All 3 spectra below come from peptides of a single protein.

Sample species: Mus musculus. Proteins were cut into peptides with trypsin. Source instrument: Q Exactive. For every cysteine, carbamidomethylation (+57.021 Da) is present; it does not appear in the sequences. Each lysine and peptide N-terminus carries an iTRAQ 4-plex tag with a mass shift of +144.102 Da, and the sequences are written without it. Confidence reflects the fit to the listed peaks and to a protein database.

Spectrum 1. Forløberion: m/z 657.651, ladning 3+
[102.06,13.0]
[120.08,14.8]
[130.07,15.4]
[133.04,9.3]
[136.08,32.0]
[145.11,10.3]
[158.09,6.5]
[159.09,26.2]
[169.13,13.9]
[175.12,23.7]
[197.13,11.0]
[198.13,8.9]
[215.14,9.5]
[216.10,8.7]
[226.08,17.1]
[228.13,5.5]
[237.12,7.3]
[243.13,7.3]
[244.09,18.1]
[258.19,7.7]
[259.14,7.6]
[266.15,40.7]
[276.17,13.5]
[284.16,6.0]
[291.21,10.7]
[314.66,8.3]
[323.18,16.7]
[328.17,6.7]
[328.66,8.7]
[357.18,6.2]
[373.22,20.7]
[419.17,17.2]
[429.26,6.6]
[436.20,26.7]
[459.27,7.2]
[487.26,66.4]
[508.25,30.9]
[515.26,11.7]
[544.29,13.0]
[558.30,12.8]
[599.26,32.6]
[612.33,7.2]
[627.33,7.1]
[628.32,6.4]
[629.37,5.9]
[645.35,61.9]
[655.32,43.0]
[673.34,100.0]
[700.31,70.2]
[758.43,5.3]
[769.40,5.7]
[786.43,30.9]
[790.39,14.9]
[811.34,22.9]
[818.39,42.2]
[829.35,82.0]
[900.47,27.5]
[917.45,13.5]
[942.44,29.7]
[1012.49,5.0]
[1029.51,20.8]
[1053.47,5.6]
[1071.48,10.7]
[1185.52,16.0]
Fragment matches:
175.12  y1 +R
276.17  y2 +T
436.20  y3 +C
599.26  y4 +Y
700.31  y5 +T
829.35  y6 +E
942.44  y7 +L
1071.48  y8 +E
1185.52  y9 +N
258.19  b1 +L
373.22  b2 +D
487.26  b3 +N
673.34  b4 +W
786.43  b5 +L
900.47  b6 +N
1029.51  b7 +E
158.09  y1-NH3
259.14  y2-NH3
419.17  y3-NH3
811.34  y6-H2O
1053.47  y8-H2O
769.40  b5-NH3
1012.49  b7-NH3
459.27  a3
645.35  a4
758.43  a5
215.14  internal EL-CO
216.10  internal NE-CO
226.08  internal NE-H2O
228.13  internal LN
243.13  internal EL
244.09  internal NE
357.18  internal LNE
102.06  imm(E)
133.04  imm(C(cam))
136.08  imm(Y)
159.09  imm(W)
145.11  intact tag
Leading candidate: LDNWLNELETYCTR - 99%

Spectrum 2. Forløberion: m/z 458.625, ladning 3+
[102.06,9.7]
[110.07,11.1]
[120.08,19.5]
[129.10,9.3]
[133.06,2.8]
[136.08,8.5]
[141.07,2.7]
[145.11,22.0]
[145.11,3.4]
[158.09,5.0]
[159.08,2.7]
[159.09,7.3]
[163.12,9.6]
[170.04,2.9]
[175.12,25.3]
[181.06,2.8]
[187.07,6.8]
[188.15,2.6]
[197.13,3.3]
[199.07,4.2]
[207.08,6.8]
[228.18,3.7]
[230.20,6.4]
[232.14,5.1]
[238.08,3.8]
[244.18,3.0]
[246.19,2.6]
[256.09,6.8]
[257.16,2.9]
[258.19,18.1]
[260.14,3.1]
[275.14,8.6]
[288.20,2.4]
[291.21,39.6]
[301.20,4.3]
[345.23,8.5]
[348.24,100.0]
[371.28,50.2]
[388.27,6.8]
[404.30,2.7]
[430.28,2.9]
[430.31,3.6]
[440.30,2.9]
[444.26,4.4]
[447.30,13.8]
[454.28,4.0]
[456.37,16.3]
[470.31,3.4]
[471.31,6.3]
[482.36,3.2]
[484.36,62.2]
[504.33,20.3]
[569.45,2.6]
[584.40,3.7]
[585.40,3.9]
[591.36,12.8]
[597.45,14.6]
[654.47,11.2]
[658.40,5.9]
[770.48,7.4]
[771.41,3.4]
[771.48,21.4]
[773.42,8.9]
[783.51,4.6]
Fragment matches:
291.21  y1 +K
348.24  y2 +G
447.30  y3 +V
504.33  y4 +G
591.36  y5 +S
258.19  b1 +I
371.28  b2 +L
484.36  b3 +I
597.45  b4 +I
654.47  b5 +G
783.51  b6 +E
430.28  y3-NH3
230.20  a1
456.37  a3
569.45  a4
159.08  internal GE-CO
187.07  internal GE
102.06  imm(E)
145.11  intact tag
Leading candidate: ILIIGESGVGK - 99%

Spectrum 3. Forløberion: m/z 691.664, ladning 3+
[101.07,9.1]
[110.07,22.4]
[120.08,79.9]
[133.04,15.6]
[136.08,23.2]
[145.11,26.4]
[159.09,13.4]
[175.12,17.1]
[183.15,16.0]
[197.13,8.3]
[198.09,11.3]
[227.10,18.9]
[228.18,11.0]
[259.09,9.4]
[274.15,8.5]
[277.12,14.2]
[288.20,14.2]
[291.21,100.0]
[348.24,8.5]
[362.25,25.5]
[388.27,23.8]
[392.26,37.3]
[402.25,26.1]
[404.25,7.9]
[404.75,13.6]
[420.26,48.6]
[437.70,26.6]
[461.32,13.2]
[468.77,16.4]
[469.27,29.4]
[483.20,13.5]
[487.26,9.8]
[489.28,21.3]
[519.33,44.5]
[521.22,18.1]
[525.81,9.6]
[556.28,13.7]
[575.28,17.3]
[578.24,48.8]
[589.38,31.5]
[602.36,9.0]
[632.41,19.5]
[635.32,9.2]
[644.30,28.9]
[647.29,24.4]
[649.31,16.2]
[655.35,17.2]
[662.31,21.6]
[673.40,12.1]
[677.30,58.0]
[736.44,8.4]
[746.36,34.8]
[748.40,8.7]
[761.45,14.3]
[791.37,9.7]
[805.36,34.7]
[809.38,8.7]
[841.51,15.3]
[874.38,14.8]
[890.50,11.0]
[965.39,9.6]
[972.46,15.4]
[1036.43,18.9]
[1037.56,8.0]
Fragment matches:
291.21  y1 +K
420.26  y2 +E
519.33  y3 +V
632.41  y4 +L
761.45  y5 +E
890.50  y6 +E
1037.56  y7 +F
521.22  b3 +TCD
578.24  b4 +G
677.30  b5 +V
805.36  b6 +Q
965.39  b7 +C
1036.43  b8 +A
402.25  y2-H2O
649.31  a5
101.07  imm(Q)
120.08  imm(F)
133.04  imm(C(cam))
145.11  intact tag
Leading candidate: TCDGVQCAFEELVEK - 99%

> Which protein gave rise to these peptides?
Ras-related protein Rab-18 (Rab18, P35293).

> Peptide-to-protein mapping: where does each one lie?
ILIIGESGVGK (11-21), LDNWLNELETYCTR (99-112), TCDGVQCAFEELVEK (154-168).

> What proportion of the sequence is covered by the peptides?
The coverage comes to 40 of 206 residues, or 19%.